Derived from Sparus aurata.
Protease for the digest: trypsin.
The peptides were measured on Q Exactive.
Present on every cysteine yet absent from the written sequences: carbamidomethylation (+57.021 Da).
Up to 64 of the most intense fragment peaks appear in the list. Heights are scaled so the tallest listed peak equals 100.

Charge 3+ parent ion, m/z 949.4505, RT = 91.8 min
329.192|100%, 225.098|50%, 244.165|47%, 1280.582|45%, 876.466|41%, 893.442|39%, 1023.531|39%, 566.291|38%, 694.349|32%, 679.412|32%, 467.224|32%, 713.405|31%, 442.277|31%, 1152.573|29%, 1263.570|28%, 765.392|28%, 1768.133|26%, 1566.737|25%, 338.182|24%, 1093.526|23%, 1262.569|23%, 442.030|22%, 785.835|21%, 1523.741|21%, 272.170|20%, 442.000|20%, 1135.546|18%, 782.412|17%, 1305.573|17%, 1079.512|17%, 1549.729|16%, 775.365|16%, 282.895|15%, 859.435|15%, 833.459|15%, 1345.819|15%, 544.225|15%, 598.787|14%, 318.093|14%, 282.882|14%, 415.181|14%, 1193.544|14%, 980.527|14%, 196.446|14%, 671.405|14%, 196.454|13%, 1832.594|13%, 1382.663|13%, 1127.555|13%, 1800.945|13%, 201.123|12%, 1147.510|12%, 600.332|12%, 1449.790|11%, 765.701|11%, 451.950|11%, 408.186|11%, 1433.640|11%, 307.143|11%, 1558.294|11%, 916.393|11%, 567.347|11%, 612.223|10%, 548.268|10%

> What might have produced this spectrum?
SHLEVQAQGENSPSTEEFYNR(+0.98)IGPR
Conf.: 99%

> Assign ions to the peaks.
y3+ 329.192, b2+ 225.098, b12+ 1280.582, y7+ 876.466, b8+ 893.442, y8+ 1023.531, b5+ 566.291, b6+ 694.349, b4+ 467.224, y6+ 713.405, y4+ 442.277, y9+ 1152.573, b12-NH3+ 1263.570, b7+ 765.392, y13+ 1566.737, b3+ 338.182, b12-H2O+ 1262.569, y2+ 272.170, y9-NH3+ 1135.546, b10+ 1079.512, y13-NH3+ 1549.729, y13-NH3++ 775.365, y7-NH3+ 859.435, PSTEE internal 544.225, PSTE internal 415.181, b11+ 1193.544, y11+ 1382.663

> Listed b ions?
b2, b3, b4, b5, b6, b7, b8, b10, b11 and b12.

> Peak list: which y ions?
y2, y3, y4, y6, y7, y8, y9, y11 and y13.

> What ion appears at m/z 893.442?
What appears at m/z 893.442 is b8+, namely the first 8 residues (SHLEVQAQ), charge 1+.

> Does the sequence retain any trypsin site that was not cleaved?
Missed cleavages: none.